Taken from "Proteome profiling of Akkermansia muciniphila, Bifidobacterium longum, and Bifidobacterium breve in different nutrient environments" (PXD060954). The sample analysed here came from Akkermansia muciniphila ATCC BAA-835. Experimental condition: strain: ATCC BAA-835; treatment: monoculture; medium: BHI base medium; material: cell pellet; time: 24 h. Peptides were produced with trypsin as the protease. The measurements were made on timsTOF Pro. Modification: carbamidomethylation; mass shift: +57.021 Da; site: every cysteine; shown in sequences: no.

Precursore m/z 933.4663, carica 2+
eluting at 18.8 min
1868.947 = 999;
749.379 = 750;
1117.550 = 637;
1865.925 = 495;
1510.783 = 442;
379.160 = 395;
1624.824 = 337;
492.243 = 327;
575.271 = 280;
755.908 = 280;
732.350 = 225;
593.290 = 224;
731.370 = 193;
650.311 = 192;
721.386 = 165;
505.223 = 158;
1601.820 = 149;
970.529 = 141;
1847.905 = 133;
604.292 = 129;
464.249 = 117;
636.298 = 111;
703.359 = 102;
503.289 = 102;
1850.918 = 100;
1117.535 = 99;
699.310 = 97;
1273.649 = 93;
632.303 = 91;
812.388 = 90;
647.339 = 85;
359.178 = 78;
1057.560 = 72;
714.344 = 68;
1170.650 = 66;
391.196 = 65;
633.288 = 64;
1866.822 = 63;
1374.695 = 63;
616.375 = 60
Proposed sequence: TYNITGVPAM[+15.9949]VVVDADGK
Confidence: confident
Mods: oxidation on M10; Precursor mass error: -3.2 ppm; From protein: Thioredoxin domain-containing protein (Amuc_2057, B2UP96); Organism: Akkermansia muciniphila; Residues whose order the peaks leave open: T1-Y2, P8-V11, D14-K18
Peaks accounted for:
379.160 b3
391.196 internal YNI
464.249 a4
492.243 b4
505.223 y5
593.290 b5
604.292 y6
632.303 b6-H2O
633.288 b6-NH3
650.311 b6
703.359 y7
721.386 a7
731.370 b7-H2O
732.350 b7-NH3
749.379 b7
1117.550 y11
1273.649 y13
1374.695 y14
1601.820 y16
1865.925 precursor